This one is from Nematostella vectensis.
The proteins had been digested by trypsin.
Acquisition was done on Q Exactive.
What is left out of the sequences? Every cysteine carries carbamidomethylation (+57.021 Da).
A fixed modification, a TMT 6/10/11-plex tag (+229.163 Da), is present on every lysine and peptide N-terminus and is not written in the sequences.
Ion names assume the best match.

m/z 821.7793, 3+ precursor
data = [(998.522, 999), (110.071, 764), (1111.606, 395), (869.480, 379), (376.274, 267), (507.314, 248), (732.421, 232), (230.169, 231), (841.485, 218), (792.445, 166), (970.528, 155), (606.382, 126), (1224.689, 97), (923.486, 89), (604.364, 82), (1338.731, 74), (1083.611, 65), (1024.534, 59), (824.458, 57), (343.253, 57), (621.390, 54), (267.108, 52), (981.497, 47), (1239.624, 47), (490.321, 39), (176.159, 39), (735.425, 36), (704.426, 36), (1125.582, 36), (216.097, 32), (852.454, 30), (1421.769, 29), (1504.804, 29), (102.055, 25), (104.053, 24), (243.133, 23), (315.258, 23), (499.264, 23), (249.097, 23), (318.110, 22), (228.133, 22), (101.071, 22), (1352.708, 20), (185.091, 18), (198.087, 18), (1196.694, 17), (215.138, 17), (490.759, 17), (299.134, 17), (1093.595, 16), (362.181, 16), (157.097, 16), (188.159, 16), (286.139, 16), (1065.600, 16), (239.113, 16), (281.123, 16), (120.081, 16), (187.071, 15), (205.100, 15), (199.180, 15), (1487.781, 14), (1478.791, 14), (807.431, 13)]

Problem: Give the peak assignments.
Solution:
mz,ion
376.274,y1
507.314,y2
606.382,y3
735.425,y4
792.445,y5
923.486,y6
1024.534,y7
1125.582,y8
1239.624,y9
1352.708,y10
343.253,b1
490.321,b2
604.364,b3
732.421,b4
869.480,b5
998.522,b6
1111.606,b7
1224.689,b8
1338.731,b9
852.454,b5-NH3
981.497,b6-NH3
490.759,b6-H2O^2
1093.595,b7-H2O
1421.769,b10-H2O
315.258,a1
704.426,a4
841.485,a5
970.528,a6
1083.611,a7
1196.694,a8
187.071,internal GE
198.087,internal NT-H2O
215.138,internal EL-CO
216.097,internal NT
228.133,internal LN
239.113,internal HE-CO
243.133,internal EL
249.097,internal HE-H2O
267.108,internal HE
286.139,internal GEV
318.110,internal MGE
101.071,imm Q
102.055,imm E
104.053,imm M
110.071,imm H
120.081,imm F
230.169,cleaved tag

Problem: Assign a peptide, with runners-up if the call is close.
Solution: LFNQHELLNTTMGEVMK
Confidence in the match: 0.99
Other candidates: none found